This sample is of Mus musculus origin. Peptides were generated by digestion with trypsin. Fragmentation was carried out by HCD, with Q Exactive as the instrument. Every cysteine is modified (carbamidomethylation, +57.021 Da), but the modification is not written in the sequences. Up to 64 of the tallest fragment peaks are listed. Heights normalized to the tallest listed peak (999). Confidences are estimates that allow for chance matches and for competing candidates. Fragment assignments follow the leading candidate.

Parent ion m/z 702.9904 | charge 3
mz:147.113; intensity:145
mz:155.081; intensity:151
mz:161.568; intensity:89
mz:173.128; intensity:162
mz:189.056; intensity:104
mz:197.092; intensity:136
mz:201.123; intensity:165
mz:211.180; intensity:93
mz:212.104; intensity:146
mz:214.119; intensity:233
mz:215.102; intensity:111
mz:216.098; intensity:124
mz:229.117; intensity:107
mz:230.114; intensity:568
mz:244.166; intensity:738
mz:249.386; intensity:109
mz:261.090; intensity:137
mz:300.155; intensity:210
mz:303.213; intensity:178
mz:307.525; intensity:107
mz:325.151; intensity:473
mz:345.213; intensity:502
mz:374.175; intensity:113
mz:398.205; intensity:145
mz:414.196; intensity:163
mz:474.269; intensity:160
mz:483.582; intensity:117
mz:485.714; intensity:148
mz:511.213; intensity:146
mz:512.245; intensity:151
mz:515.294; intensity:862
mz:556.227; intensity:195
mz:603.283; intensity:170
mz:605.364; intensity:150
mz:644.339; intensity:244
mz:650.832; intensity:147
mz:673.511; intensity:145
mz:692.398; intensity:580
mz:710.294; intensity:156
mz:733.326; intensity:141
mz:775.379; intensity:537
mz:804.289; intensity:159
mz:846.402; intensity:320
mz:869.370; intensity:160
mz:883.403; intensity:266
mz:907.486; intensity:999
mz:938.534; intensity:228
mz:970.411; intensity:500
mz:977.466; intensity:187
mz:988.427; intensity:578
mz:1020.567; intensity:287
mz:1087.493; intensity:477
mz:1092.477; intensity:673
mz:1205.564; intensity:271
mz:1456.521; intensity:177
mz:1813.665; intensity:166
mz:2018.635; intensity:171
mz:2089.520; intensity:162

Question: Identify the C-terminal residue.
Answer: K = lysine.

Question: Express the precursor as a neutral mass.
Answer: 2105.949 Da; that is (m/z − 1.00728) times 3.

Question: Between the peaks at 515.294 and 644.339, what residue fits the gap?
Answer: The difference is 129.045, which corresponds to glutamate (E), residue mass 129.043.

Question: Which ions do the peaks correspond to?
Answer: 147.113 [y1] | 197.092 [b2-H2O] | 215.102 [b2] | 300.155 [ADL internal] | 303.213 [y2] | 325.151 [b3-H2O] | 374.175 [LME internal] | 414.196 [b4] | 511.213 [b5-H2O] | 515.294 [y4] | 603.283 [y10++] | 644.339 [y5] | 733.326 [y12++] | 775.379 [y6] | 846.402 [y7] | 977.466 [y8] | 1092.477 [y9] | 1205.564 [y10]

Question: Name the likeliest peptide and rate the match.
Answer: [Acetyl]-ATQADLMELDMAMEPDRK
Confidence: 99%
Probable second peptide in the scan: FPEEEAPSTVLSQSLFTPK (3+), giving 244.166 [y2] | 345.213 [y3] | 605.364 [y5] | 692.398 [y6] | 907.486 [y8] | 988.427 [b9] | 1020.567 [y9] | 1087.493 [b10]